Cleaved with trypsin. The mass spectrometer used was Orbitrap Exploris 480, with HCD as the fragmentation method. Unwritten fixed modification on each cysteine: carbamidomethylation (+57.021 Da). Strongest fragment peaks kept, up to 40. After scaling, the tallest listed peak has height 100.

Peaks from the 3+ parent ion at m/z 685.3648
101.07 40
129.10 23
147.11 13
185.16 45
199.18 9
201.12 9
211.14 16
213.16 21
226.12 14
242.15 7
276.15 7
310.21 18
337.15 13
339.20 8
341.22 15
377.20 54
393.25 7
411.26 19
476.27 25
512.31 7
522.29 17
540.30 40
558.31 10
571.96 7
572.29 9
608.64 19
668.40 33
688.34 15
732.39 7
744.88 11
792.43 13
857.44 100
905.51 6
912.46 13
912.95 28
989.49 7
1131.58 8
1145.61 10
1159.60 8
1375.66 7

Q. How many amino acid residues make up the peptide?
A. The peptide is 18 residues long.

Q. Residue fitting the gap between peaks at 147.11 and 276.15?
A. The gap is 129.04, which matches glutamate (E), residue mass 129.04.

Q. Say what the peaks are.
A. immonium Q at 101.07, y1-H2O at 129.10, y1 at 147.11, a2 at 185.16, internal LS at 201.12, b2 at 213.16, internal QP at 226.12, internal IQ at 242.15, y2 at 276.15, internal IQP at 339.20, b3 at 341.22, y15³⁺ at 571.96, y15³⁺ 13C at 572.29, y12²⁺ at 688.34, y6 at 732.39, y13²⁺ at 744.88, y15²⁺ at 857.44, y16-H2O²⁺ at 912.46, y16-NH3²⁺ at 912.95, y8 at 989.49, y10 at 1159.60, y12 at 1375.66

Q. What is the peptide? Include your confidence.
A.
1) VIQPQLSEGIQEAEKQEK	0.99